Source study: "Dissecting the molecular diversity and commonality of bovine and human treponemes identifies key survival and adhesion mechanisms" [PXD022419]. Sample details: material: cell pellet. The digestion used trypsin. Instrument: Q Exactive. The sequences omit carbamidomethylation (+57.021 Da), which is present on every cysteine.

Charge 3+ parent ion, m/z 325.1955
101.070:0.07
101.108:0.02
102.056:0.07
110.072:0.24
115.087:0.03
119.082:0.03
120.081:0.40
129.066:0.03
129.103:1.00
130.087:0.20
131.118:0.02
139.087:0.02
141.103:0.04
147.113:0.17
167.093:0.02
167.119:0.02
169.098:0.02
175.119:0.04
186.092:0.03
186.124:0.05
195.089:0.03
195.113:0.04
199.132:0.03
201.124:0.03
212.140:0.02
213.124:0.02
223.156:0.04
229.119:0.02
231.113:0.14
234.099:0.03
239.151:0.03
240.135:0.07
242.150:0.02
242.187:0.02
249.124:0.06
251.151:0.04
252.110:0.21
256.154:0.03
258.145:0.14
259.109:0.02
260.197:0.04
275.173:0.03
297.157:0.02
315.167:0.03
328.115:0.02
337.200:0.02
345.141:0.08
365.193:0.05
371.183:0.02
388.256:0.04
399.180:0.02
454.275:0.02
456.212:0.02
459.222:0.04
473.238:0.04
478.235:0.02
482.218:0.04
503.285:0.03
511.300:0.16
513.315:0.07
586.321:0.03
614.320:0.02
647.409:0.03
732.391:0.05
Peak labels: Q immonium 101.070, K immonium 101.108, y1-H2O 129.103, y1-NH3 130.087, y1 147.113, b2 242.187, y2-NH3 258.145, y2 275.173, y3 388.256, y4 503.285, b5 586.321, y5-NH3 614.320, y6 732.391
Matches: {"IKTQDLQK": 0.99}
Modifications: none; Elemental formula: C42H76N12O14; Precursor error: +4.4 ppm; Matched intensity: 40%; Bond coverage: 5 of 7; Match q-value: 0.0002; Precursor neutral mass: 972.565 Da; Stretches of unproven order: I1-K2, T3-Q4